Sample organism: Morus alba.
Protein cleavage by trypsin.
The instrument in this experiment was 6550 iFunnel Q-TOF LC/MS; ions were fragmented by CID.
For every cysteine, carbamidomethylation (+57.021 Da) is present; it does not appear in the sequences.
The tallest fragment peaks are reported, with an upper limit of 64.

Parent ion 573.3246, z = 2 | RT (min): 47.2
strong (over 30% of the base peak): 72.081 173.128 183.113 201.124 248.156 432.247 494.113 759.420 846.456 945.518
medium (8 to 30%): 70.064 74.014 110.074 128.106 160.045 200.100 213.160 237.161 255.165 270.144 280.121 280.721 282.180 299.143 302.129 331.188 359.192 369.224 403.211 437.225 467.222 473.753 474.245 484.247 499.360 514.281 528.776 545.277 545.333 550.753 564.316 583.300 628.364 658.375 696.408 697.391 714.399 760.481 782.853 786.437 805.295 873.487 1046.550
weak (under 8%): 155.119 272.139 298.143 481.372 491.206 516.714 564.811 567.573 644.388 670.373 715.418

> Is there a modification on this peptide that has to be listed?
Modifications to report: none.

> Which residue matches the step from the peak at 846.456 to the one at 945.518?
The step is 99.062; valine (V) has residue mass 99.068 and matches it.

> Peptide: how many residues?
It contains 11 residues.

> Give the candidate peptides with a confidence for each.
VTVSDVLPSTK - very strong

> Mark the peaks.
70.064 immonium P, 72.081 immonium V, 173.128 a2, 183.113 b2-18, 201.124 b2, 213.160 int(VL), 248.156 y2, 282.180 b3-18, 432.247 y4, 484.247 b5-18, 545.333 y5, 564.316 precursor-18^2, 564.811 precursor-17^2, 583.300 b6-18, 644.388 y6, 714.399 b7, 759.420 y7, 846.456 y8, 945.518 y9, 1046.550 y10

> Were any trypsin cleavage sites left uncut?
Count: 0.